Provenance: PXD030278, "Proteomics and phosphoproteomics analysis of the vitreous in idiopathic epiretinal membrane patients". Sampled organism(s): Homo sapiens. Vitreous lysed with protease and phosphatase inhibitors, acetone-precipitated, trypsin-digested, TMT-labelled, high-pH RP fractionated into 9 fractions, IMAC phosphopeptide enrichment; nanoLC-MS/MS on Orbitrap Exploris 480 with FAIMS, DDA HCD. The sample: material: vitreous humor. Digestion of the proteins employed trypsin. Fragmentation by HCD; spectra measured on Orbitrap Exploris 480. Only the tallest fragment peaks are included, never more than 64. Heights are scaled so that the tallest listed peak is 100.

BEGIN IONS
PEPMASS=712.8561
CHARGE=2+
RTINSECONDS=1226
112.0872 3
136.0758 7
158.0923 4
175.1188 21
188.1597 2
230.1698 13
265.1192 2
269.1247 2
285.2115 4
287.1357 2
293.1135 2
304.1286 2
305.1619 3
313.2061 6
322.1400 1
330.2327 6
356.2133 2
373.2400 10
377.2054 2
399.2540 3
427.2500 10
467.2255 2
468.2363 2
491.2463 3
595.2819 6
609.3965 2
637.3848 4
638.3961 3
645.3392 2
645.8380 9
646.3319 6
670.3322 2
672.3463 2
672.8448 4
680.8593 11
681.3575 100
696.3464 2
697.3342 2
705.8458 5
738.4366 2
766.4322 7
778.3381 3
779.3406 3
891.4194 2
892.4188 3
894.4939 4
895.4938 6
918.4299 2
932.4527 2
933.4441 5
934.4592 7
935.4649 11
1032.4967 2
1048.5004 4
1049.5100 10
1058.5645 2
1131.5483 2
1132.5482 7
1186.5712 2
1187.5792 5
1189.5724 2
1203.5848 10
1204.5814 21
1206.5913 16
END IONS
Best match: (+229.16)-M(+15.99)NPLEQYER (fairly confident)
Modified residues: a TMT 6/10/11-plex tag on the N-terminus and oxidation on M1
Molecular formula: C58[13C]4H98N15[15N]O20S
Theoretical neutral mass: 1423.6969 Da
Precursor error: +0.6 ppm
Intensity explained: 25%
Source protein: Amyloid beta precursor like protein 1 (APLP1, P51693)
Position in protein: 540-548
Measured neutral mass: 1423.698 Da
Stretches of unproven order: P3-E5, Y7-E8
Peak assignments:
  112.0872 R-NH3 immonium
  136.0758 Y immonium
  158.0923 y1-NH3
  175.1188 y1
  230.1698 whole tag
  287.1357 y2-NH3
  377.2054 b1
  427.2500 b2-CH4SO
  467.2255 y3
  491.2463 b2
  595.2819 y4
  637.3848 b4-CH4SO
  680.8593 precursor-CH4SO++
  766.4322 b5-CH4SO
  934.4592 y7
  1048.5004 y8